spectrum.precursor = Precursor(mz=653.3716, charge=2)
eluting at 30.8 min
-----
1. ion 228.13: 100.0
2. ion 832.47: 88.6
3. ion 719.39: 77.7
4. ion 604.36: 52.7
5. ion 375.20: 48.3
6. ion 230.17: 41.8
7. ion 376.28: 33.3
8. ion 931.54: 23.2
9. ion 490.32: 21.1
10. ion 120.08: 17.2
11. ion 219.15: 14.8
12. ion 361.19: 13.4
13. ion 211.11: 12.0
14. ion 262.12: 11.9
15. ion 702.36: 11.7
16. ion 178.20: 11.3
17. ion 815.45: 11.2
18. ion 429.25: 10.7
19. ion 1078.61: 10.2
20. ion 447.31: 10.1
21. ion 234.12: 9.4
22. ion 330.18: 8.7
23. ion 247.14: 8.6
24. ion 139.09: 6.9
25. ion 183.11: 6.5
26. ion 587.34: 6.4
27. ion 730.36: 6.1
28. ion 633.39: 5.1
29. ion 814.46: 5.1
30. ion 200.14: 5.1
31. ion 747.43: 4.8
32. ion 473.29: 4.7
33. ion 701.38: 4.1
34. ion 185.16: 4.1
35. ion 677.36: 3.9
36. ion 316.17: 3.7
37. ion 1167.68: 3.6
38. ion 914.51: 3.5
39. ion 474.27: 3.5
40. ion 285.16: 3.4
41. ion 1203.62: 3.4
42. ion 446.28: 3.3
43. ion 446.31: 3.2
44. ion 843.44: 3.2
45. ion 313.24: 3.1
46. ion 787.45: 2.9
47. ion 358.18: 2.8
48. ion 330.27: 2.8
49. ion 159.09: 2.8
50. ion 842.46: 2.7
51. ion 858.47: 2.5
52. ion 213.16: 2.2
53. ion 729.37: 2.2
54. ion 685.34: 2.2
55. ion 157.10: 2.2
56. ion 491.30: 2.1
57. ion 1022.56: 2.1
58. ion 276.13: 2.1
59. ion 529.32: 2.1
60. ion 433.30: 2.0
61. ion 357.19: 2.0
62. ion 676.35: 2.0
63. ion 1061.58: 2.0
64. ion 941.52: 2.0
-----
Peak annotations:
120.08 imm. F
185.16 internal VI-CO
200.14 a2
211.11 b2-NH3
213.16 internal VI
219.15 internal FV-CO
228.13 b2
230.17 whole tag
234.12 internal NF-CO
247.14 internal FV
262.12 internal NF
357.19 b3-H2O
358.18 b3-NH3
361.19 internal NFV
375.20 b3
376.28 y1
446.28 a4
473.29 y2-NH3
474.27 b4
490.32 y2
587.34 y3-NH3
604.36 y3
701.38 y4-H2O
702.36 y4-NH3
719.39 y4
814.46 y5-H2O
815.45 y5-NH3
832.47 y5
914.51 y6-NH3
931.54 y6
1061.58 y7-NH3
1078.61 y7
Leading candidate: INFVIDNNK(tmt) (99%)
Molecular formula: C56[13C]4H97N14[15N]O17
Calculated monoisotopic mass: 1304.7291 Da
Precursor error: -0.4 ppm
Source protein: Cold shock domain-containing protein E1 (Csde1, Q91W50)
Protein positions: 158-166
Protein's organism: Mus musculus
Observed mass: 1304.729 Da
Stretches of unproven order: I1-N2

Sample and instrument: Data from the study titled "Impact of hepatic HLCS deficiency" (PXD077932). Species sampled: Mus musculus. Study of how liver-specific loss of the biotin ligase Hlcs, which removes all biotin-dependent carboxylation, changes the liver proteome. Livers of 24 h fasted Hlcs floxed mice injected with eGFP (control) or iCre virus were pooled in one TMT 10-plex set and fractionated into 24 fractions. Sample details: run type: fraction series; material: liver; genotype: Hlcs floxed; time: 24 h fasted; tmt mix: eGFP-injected control and iCre-injected Hlcs liver knockout; fraction: 1. Digestion protease: trypsin. For these measurements the instrument was Orbitrap Fusion Lumos and fragmentation was done by HCD.